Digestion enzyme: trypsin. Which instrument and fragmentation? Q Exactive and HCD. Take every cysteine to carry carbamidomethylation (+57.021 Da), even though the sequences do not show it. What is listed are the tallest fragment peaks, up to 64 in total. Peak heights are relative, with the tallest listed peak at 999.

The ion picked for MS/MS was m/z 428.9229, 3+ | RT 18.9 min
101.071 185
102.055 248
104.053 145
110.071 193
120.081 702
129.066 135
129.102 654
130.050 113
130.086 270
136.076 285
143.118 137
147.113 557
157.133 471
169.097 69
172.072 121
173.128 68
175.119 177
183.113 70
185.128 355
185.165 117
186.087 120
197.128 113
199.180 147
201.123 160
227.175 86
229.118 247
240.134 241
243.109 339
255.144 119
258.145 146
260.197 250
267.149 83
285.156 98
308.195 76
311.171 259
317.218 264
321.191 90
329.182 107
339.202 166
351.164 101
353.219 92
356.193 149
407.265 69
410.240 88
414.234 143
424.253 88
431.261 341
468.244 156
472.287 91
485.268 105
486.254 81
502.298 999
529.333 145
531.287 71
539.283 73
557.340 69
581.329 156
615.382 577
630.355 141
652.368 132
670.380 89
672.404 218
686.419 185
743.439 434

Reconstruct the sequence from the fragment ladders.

The uncharged mass of the precursor at m/z 428.9229 (3+) is 1283.747 Da.

Reading from the C-terminal end, the y series starts at water plus a proton (19.018):
y1 147.113: +128.095 = K
y2 260.197: +113.084 = L/I
y3 317.218: +57.021 = G
y4 431.261: +114.043 = N
y5 502.298: +71.037 = A
y6 615.382: +113.084 = L/I
y7 686.419: +71.037 = A
From the last y ion to the intact peptide (MH+): 598.34 = an unassigned stretch

In the b series, reading runs from the N-terminus and begins at a proton (1.007):
b2 258.145: +257.138 = a gap consistent with E + K, or R + T
b4 486.254: +228.109 = a gap consistent with D + L/I, or E + V, or M + P
b6 670.380: +184.126 = a gap consistent with A + L/I

b 486.254 plus y 686.419 differs from the neutral mass plus two protons by 113.09 = L/I

The steps fix [257.138 Da][228.109 Da]LALANGLK, where a mass stands for residues that they leave open. L stands for leucine or isoleucine, which have the same mass.

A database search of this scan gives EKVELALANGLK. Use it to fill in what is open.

257.138 = EK (calculated 257.138)
228.109 = VE (calculated 228.111)
Total: 1283.745 Da calculated, 1283.747 Da from the precursor.

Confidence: 99%
Explained peaks: 102.055 [a1], 129.102 [y1-H2O], 130.086 [y1-NH3], 147.113 [y1], 240.134 [b2-H2O], 243.109 [internal ANG], 258.145 [b2], 260.197 [y2], 285.156 [internal NGL], 308.195 [y6^2], 317.218 [y3], 339.202 [b3-H2O], 356.193 [internal LANG], 414.234 [y4-NH3], 431.261 [y4], 468.244 [b4-H2O], 485.268 [y5-NH3], 486.254 [b4], 502.298 [y5], 581.329 [b5-H2O], 615.382 [y6], 652.368 [b6-H2O], 670.380 [b6], 686.419 [y7]